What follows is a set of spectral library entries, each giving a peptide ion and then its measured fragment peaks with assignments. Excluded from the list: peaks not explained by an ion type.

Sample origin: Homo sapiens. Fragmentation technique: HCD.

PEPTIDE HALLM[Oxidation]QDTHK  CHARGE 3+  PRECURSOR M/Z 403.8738
110.072 / 53% <imm H>
129.103 / 10% <y_1-H2O>
130.087 / 5% <y_1-NH3>
147.113 / 11% <y_1>
209.104 / 45% <b_2>
239.113 / 8% <TH internal>
284.174 / 10% <y_2>
304.178 / 32% <b_3-H2O>
322.188 / 66% <b_3>
382.542 / 25% <parent-CH4SO(3+)>
385.220 / 14% <y_3>
435.274 / 100% <b_4>
500.247 / 10% <y_4>
611.283 / 26% <y_5-NH3>
628.312 / 13% <y_5>
Match probability: 0.99

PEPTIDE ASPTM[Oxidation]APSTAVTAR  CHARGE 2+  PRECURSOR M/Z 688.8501
143.120 / 1% <AV-CO internal>
157.099 / 1% <SP-CO internal>
171.115 / 8% <AV internal>
175.121 / 5% <y_1>
181.099 / 2% <PT-H2O internal>
185.094 / 1% <SP internal>
191.087 / 1% <M[Oxidation]A-CO internal>
199.110 / 10% <PT internal>
219.083 / 2% <M[Oxidation]A internal>
249.094 / 2% <TM[Oxidation] internal>
328.136 / 8% <PTM[Oxidation]-H2O internal>
339.171 / 1% <b_4-H2O>
346.148 / 13% <PTM[Oxidation] internal>
347.206 / 5% <y_3>
357.180 / 3% <b_4>
417.186 / 16% <PTM[Oxidation]A internal>
486.203 / 2% <b_5-H2O>
504.220 / 3% <b_5>
511.257 / 3% <b_6-CH4SO>
517.314 / 2% <y_5>
557.245 / 5% <b_6-H2O>
561.293 / 2% <y_11(2+)>
575.258 / 5% <b_6>
577.820 / 3% <y_12-CH4SO(2+)>
600.814 / 2% <y_12-H2O(2+)>
609.818 / 24% <y_12(2+)>
618.360 / 2% <y_6>
656.854 / 2% <parent-CH4SO(2+)>
705.399 / 2% <y_7>
784.452 / 2% <y_8-H2O>
802.451 / 100% <y_8>
873.488 / 40% <y_9>
956.524 / 5% <y_10-CH4SO>
1020.522 / 13% <y_10>
1057.577 / 2% <y_11-CH4SO>
1067.548 / 2% <b_12-CH4SO>
1121.565 / 5% <y_11>
Match probability: 0.99

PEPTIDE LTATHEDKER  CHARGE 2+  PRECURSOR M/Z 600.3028
110.072 / 23% <imm H>
175.119 / 100% <y_1>
187.145 / 22% <a_2>
197.129 / 31% <b_2-H2O>
215.140 / 26% <b_2>
268.167 / 26% <b_3-H2O>
407.197 / 53% <y_6(2+)>
432.259 / 45% <y_3>
457.722 / 68% <y_7(2+)>
493.242 / 78% <y_8(2+)>
534.759 / 9% <y_9-H2O(2+)>
543.765 / 78% <y_9(2+)>
547.284 / 28% <y_4>
591.302 / 72% <parent-H2O(2+)>
676.327 / 77% <y_5>
750.348 / 10% <b_7-H2O>
768.357 / 11% <b_7>
813.384 / 72% <y_6>
914.436 / 45% <y_7>
985.484 / 56% <y_8>
1007.492 / 10% <b_9-H2O>
1086.522 / 9% <y_9>
Match probability: 0.90